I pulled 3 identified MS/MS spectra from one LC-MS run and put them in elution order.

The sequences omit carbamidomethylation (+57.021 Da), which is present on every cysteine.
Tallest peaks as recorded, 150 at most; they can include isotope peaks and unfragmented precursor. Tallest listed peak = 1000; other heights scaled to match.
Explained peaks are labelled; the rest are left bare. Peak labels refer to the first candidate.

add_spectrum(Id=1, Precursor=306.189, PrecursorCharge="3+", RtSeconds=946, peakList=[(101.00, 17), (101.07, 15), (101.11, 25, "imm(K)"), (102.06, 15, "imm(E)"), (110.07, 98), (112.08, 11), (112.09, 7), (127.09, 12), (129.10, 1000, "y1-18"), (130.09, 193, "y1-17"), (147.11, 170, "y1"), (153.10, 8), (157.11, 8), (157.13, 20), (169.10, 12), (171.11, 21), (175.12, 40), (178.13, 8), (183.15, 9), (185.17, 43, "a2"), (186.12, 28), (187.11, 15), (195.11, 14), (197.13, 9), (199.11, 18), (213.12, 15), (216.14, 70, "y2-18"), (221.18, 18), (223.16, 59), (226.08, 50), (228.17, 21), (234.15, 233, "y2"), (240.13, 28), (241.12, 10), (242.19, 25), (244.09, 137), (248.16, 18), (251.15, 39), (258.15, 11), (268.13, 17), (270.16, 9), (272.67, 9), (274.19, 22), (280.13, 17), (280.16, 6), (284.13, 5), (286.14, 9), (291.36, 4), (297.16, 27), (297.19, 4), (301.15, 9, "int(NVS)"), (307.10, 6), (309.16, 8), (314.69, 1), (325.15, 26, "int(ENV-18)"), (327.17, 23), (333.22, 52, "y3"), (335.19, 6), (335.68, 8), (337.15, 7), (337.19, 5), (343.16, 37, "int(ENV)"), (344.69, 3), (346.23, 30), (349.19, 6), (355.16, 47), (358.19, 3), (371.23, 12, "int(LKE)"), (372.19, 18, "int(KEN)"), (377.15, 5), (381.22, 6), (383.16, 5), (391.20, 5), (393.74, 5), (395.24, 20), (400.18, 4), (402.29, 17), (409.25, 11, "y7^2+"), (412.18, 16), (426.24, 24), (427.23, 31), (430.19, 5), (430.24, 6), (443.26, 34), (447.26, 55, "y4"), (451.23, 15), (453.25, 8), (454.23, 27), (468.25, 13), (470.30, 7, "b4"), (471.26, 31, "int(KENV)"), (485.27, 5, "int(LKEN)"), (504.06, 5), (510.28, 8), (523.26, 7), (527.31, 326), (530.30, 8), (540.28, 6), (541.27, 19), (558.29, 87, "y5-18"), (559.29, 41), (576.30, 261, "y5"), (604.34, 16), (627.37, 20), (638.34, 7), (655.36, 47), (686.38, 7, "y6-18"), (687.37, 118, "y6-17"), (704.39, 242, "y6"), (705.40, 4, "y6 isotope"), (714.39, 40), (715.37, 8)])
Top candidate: VLKENVSK [0.99]
Bonds covered: 7 of 7
Protein: Large ribosomal subunit protein bL12 (rplL, A0AA87NPY7)

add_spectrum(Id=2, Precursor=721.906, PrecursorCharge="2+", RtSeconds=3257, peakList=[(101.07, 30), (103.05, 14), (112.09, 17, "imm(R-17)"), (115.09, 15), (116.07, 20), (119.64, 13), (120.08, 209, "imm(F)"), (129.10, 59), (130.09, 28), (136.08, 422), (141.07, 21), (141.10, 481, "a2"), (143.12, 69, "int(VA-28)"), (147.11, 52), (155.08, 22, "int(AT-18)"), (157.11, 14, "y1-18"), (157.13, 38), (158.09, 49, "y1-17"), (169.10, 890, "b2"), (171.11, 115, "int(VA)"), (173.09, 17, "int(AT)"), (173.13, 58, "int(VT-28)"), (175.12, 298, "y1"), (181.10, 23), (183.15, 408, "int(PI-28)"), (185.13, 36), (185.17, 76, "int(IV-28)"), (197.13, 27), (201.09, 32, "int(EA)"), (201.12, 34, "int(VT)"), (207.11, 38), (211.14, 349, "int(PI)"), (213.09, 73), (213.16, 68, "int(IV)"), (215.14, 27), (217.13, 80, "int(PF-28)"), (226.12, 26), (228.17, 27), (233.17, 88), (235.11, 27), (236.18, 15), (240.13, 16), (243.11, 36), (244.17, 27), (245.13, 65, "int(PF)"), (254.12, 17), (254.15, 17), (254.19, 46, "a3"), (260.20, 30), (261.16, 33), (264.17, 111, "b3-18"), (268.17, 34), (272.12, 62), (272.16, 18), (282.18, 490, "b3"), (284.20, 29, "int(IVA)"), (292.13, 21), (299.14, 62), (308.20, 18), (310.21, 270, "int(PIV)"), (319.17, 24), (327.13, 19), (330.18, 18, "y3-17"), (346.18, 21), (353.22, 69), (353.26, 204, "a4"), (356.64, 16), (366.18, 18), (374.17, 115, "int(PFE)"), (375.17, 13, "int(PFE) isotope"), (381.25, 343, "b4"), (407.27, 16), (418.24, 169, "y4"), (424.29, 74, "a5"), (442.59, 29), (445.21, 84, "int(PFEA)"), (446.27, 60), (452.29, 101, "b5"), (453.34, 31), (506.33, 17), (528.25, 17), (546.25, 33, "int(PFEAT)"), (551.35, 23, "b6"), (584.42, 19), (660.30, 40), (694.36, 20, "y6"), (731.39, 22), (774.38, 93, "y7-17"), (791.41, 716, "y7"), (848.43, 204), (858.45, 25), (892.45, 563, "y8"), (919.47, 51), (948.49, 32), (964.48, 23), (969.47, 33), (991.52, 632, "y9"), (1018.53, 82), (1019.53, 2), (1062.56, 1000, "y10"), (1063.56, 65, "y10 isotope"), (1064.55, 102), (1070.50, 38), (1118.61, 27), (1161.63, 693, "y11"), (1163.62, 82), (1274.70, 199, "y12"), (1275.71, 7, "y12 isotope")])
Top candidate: APIVAVTPFEATAR [0.99]
Bonds covered: 9 of 13
Protein: Pyruvate kinase (HMPREF9195_00293, A0AA87NN21)

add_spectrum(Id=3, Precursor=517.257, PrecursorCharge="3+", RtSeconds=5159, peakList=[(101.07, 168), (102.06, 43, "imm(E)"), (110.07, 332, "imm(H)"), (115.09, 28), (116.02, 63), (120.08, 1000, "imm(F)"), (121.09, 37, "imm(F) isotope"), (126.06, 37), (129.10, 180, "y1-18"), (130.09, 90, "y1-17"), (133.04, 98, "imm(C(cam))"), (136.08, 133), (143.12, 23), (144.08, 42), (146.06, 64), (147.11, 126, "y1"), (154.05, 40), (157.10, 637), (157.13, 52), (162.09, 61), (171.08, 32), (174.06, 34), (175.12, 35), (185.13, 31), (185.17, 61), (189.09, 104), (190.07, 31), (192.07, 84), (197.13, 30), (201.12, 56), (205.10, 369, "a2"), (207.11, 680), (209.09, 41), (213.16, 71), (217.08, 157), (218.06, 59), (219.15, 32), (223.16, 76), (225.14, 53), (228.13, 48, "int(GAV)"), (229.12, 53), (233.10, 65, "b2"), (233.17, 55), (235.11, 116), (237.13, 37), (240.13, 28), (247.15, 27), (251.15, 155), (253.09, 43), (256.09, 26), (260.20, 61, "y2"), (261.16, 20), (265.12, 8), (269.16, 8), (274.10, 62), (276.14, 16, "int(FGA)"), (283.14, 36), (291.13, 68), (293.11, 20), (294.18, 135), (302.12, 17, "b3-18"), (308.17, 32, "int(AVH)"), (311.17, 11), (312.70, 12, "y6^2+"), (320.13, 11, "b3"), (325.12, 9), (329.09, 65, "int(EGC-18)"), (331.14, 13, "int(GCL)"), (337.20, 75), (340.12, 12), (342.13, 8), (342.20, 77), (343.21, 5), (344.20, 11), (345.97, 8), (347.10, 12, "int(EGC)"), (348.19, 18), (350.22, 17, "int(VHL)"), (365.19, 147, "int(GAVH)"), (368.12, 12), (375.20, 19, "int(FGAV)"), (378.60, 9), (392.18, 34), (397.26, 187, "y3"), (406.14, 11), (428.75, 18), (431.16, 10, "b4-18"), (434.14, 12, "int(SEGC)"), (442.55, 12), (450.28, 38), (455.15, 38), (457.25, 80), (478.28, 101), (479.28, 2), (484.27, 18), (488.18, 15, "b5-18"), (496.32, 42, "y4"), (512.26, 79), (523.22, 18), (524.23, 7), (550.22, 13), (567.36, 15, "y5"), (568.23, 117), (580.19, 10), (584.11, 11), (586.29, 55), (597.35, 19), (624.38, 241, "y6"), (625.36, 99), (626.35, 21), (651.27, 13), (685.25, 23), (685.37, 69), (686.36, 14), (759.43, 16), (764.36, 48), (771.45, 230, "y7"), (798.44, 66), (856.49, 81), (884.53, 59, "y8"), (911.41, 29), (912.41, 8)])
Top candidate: TMSEGCLFGAVHLK [0.99]
Bonds covered: 10 of 13
Protein: Leucine-rich repeat domain-containing protein (FUT82_14600, A0AAE6IW83)

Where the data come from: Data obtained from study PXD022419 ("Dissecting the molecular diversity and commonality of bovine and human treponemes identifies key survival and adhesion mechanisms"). Sample conditions: organism: Treponema sp. T19; material: cell pellet. Peptides were produced with trypsin as the protease. Measurements were performed with Q Exactive as the instrument.